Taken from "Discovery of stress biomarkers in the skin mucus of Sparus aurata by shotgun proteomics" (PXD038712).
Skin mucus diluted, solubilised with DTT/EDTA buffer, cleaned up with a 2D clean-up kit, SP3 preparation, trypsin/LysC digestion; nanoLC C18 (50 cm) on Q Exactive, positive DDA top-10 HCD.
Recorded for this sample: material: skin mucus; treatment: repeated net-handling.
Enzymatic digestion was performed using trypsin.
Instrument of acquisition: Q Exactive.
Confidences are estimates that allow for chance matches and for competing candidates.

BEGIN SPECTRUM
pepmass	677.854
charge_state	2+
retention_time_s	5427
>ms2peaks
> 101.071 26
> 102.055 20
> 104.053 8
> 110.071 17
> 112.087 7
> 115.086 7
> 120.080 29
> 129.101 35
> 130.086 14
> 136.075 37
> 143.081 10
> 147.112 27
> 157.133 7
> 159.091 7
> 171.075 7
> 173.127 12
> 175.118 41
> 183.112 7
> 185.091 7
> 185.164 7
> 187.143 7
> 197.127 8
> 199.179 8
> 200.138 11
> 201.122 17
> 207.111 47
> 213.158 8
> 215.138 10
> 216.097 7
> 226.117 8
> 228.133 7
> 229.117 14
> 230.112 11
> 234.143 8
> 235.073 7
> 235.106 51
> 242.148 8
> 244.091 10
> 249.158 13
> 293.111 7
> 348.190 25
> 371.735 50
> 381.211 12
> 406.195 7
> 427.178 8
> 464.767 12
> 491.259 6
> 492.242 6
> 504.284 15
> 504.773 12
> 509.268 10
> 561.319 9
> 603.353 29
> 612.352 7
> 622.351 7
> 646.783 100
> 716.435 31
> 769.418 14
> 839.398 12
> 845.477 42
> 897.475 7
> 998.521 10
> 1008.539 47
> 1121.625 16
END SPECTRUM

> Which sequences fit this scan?
* IDQTQFIQFSK	very strong, 99%

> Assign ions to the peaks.
immonium Q	101.071
immonium F	120.080
y1-H2O	129.101
y1-NH3	130.086
y1	147.112
a2	201.122
b2	229.117
y2	234.143
y3	381.211
y4-H2O	491.259
y4-NH3	492.242
y4	509.268
y5	622.351
y6	769.418
y7	897.475
y8	998.521

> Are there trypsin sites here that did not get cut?
Zero.

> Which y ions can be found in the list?
y1, y2, y3, y4, y5, y6, y7 and y8.

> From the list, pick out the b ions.
b2.